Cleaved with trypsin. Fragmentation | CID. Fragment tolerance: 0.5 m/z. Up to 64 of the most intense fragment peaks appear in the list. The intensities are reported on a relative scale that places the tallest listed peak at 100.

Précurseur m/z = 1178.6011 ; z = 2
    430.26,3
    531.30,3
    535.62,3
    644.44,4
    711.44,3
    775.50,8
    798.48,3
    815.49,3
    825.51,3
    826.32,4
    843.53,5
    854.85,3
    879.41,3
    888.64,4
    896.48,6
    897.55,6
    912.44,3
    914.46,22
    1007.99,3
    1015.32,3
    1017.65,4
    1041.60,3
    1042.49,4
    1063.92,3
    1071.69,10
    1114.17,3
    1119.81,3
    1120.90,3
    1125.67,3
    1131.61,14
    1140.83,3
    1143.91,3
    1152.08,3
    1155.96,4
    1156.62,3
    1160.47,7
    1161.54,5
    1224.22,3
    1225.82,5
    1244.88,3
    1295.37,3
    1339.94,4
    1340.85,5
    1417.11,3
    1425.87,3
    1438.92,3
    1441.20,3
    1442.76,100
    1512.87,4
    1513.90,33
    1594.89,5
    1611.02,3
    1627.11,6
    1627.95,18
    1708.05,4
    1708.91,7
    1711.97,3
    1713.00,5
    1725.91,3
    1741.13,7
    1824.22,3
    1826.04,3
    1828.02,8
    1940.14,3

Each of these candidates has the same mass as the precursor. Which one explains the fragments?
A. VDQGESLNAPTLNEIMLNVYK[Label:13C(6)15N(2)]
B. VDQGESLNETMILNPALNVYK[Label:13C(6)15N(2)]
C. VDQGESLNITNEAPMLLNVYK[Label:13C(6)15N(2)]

Answer: A
Number of matched b and y ions: 21 for A, 13 for B and 14 for C.

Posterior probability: 0.99
Peak labels:
y4 531.30
y5 644.44
b7-H2O 711.44
y6 775.50
a8 815.49
b8-H2O 825.51
b8 843.53
y7 888.64
b9-H2O 896.48
b9-NH3 897.55
b9 914.46
y8 1017.65
y19++ 1071.69
y9 1131.61
b12 1225.82
y10 1244.88
y12-NH3 1425.87
y12 1442.76
y13 1513.90
y14 1627.95
b16 1713.00
y15 1741.13
b17 1826.04
y16 1828.02